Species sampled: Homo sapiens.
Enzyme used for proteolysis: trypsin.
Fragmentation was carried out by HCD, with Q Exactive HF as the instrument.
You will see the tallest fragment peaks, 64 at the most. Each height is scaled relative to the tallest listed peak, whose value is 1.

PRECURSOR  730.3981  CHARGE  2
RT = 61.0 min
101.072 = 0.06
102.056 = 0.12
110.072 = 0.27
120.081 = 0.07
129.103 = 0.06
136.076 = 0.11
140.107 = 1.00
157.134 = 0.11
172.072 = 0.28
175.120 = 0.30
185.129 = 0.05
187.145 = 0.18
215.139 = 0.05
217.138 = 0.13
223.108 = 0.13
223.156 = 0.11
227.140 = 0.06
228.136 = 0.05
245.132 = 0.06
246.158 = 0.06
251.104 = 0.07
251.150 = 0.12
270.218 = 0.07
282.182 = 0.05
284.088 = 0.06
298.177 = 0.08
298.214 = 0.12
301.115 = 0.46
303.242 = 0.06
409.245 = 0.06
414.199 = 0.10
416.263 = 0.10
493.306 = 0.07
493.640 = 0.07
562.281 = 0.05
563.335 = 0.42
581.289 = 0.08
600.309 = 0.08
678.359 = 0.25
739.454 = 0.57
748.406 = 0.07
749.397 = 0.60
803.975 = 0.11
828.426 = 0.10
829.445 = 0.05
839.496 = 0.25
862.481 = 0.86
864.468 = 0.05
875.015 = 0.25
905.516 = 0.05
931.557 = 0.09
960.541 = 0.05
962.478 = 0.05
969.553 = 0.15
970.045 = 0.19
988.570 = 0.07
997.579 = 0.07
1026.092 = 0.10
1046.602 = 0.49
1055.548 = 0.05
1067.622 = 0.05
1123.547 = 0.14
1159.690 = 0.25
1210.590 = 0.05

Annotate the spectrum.
imm E = 102.056 | imm F = 120.081 | internal LA-CO = 157.134 | b2 = 172.072 | y1 = 175.120 | internal LA = 185.129 | y2 = 246.158 | internal LK(+56.03)-CO = 270.218 | b3-NH3 = 284.088 | internal LK(+56.03) = 298.214 | b3 = 301.115 | b4 = 414.199 | y4 = 416.263 | y5 = 563.335 | b5-NH3 = 581.289 | y6 = 678.359 | y7 = 749.397 | y8 = 862.481 | y9 = 1046.602 | y10 = 1159.690

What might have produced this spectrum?
NGELK(+56.03)LADFGLAR
How sure: 0.90

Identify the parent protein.
Cyclin-dependent kinase 5 (CDK5, Q00535), residues 137 to 149.

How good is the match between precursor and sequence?
The computed m/z is 730.3988; the error is therefore -1.0 ppm.

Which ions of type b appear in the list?
b2, b3 and b4.

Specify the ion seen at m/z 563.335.
At m/z 563.335: y5, corresponding to the last 5 residues (FGLAR), charge 1+.